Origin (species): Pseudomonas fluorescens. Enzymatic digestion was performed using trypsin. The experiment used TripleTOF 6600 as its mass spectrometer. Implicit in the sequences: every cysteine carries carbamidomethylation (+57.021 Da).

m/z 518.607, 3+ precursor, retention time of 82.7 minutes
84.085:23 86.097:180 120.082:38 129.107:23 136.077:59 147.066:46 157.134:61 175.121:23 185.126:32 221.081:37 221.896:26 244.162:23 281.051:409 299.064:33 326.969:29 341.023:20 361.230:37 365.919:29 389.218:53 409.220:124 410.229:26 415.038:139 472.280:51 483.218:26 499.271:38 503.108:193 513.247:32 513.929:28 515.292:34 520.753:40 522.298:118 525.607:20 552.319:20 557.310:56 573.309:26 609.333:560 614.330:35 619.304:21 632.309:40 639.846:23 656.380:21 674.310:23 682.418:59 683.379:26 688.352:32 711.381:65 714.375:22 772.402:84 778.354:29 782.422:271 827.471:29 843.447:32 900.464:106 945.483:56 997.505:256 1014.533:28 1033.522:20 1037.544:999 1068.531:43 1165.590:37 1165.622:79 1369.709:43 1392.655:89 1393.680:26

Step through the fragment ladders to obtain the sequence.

With m/z 518.607 and charge 3+, the precursor has a neutral mass of 1552.799 Da.

Start at 19.018 (water plus a proton) and follow the y series from the C-terminus:
y1 175.121: +156.103 = R
y3 409.220: +234.099 = perhaps A + Y, or F + S, or H + P (order unknown)
y4 522.298: +113.078 = L/I
y5 609.333: +87.035 = S
y6 772.402: +163.069 = Y
y7 843.447: +71.045 = A
y8 900.464: +57.017 = G
y9 997.505: +97.041 = P
y10 1068.531: +71.026 = A
y11 1165.590: +97.059 = P
Remainder from the last y ion to MH+: 388.22 = a gap that this step does not resolve

The b series is read from the N-terminus and starts from a proton (1.007):
b2 185.126: +184.119 = perhaps A + L/I (order unknown)
b4 389.218: +204.092 = perhaps F + G (order unknown)
b6 557.310: +168.092 = perhaps A + P (order unknown)
b8 711.381: +154.071 = perhaps G + P (order unknown)
b9 782.422: +71.041 = A
b10 945.483: +163.061 = Y

Putting the steps together: [184.119][204.092]PAPGAYSL[234.099]R. This is not a full sequence. I and L are not distinguished.

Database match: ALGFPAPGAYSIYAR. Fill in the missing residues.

184.119 = AL (calculated 184.121)
204.092 = GF (calculated 204.090)
234.099 = YA (calculated 234.100)
Whole peptide: calculated 1552.804 Da, measured 1552.799.

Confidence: firm
Fragment matches: y1 (175.12); y3 (409.22); y4 (522.30); y5 (609.33); y6 (772.40); y7 (843.45); y8 (900.46); y9 (997.51); y10 (1068.53); y11 (1165.59); y13 (1369.71); b2 (185.13); b4 (389.22); b6 (557.31); b8 (711.38); b9 (782.42); b10 (945.48); a2 (157.13); immonium L/I (86.10); immonium F (120.08); immonium Y (136.08)